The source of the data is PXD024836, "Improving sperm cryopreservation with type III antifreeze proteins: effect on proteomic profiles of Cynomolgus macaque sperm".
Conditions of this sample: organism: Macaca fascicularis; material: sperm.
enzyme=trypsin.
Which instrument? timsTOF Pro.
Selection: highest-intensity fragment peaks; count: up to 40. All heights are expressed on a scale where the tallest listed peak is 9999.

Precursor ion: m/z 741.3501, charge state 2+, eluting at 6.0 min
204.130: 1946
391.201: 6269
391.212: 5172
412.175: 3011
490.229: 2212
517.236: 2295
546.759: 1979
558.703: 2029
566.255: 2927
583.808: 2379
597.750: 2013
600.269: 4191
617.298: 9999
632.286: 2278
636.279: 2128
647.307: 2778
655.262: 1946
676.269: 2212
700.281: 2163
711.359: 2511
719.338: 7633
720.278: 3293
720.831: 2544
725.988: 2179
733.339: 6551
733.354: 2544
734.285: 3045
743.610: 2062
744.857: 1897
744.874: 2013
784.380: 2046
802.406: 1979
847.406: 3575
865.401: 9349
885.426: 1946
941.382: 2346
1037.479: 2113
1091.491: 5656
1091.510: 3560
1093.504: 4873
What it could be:
- YARPEPSTYQNR: 0.60
Matched peaks: 391.21 = b3, 600.27 = b5-NH3, 617.30 = b5, 847.41 = y7-H2O, 865.40 = y7, 885.43 = b8-NH3, 1091.51 = y9